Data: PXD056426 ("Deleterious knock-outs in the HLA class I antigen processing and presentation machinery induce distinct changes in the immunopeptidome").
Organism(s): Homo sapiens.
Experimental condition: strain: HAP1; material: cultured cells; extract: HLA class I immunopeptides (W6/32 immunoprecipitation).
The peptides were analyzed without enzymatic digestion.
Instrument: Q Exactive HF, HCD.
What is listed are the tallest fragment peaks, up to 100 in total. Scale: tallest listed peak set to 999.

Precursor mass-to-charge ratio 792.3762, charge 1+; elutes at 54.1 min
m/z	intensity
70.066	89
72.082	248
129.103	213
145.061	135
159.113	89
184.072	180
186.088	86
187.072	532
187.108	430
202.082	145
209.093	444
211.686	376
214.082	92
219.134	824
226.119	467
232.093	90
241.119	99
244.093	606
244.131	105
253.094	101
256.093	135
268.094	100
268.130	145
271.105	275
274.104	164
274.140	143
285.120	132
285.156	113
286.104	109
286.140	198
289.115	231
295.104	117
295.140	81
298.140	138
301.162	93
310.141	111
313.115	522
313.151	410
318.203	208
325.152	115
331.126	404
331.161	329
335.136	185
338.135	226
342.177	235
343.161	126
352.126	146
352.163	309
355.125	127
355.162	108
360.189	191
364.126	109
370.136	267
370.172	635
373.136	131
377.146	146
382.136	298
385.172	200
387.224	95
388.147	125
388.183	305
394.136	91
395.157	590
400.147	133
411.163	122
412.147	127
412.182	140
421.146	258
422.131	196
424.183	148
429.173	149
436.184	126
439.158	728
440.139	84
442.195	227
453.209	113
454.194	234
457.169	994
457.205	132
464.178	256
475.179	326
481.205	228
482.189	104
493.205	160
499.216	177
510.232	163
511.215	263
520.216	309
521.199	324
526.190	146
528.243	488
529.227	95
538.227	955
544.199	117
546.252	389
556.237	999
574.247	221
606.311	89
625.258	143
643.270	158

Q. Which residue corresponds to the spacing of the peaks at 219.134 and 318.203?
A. Difference 99.069, in line with valine (V) (residue mass 99.068).

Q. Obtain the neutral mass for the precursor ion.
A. 791.369 Da, where the mass equals 1 times (m/z − 1.00728).

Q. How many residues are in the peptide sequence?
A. Number of residues: 9.

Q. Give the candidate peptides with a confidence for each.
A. GEGSGSVSL
Reliability: 0.99

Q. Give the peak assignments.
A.
556.237 b7-H2O+
457.169 b6-H2O+
219.134 y2+
244.093 b3+
187.072 b2+
313.115 b4-H2O+
226.119 internal GSV-H2O
331.126 b4+
546.252 a7+
331.161 internal SGSV
475.179 b6+
370.136 b5-H2O+
72.082 V immonium
289.115 internal GSGS
574.247 b7+
318.203 y3+
184.072 internal GSG-H2O
274.104 internal EGS
643.270 b8-H2O+
202.082 internal GSG
274.140 internal SVS
256.093 internal EGS-H2O
388.147 b5+
244.131 internal GSV
387.224 y4-H2O+
214.082 internal SGS-H2O
232.093 internal SGS
606.311 y7+

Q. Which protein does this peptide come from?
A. Tumor necrosis factor ligand superfamily member 9 (TNFSF9, P41273), residues 155 to 163.

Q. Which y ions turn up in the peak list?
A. y2, y3 and y7.

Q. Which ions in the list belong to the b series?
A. b2, b3, b4, b5, b6 and b7.

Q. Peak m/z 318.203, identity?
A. You are looking at y3+ at m/z 318.203, which corresponds to the last 3 residues (VSL), charge 1+.